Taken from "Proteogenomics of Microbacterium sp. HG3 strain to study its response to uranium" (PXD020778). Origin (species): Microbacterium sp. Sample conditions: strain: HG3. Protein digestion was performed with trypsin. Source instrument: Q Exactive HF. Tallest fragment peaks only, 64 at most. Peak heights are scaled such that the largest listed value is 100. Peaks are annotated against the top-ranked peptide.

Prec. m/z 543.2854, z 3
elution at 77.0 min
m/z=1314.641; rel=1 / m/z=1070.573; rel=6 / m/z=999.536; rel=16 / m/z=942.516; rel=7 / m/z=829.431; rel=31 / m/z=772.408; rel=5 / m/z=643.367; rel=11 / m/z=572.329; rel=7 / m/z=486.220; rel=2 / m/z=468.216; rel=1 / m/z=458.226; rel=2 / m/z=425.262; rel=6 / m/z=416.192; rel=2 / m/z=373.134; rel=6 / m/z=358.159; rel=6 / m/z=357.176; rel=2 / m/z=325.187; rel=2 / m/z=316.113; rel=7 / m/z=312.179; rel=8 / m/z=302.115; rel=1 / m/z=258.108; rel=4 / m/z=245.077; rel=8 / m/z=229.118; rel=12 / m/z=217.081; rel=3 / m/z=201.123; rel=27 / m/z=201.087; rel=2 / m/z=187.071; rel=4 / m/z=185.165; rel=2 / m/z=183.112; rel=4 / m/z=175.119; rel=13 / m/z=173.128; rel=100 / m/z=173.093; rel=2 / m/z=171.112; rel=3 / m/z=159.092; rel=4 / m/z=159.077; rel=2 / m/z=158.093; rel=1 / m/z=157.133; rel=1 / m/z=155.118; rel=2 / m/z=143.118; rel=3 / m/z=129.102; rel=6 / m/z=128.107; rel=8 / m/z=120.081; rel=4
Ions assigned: 175.12 is y1 +R; 312.18 is y2 +H; 425.26 is y3 +L; 572.33 is y4 +F; 643.37 is y5 +A; 772.41 is y6 +E; 829.43 is y7 +G; 942.52 is y8 +L; 999.54 is y9 +G; 1070.57 is y10 +A; 1314.64 is y12 +DE; 201.12 is b2 +TV; 158.09 is y1-NH3; 183.11 is b2-H2O; 173.13 is a2; 143.12 is GL-CO internal; 159.08 is GE-CO internal; 171.11 is GL internal; 173.09 is EA-CO internal; 187.07 is GE internal; 201.09 is EA internal; 217.08 is DE-CO internal; 229.12 is LD internal; 245.08 is DE internal; 258.11 is EAG internal; 316.11 is DEA internal; 357.18 is GLGE internal; 358.16 is LDE internal; 373.13 is DEAG internal; 120.08 is imm. F
Ranking:
1. TVLDEAGLGEAFLHR (confidence 99%)
Molecular formula: C72H114N20O23; Monoisotopic mass: 1626.8366 Da; Matched intensity: 91%; Bond coverage: 12 of 14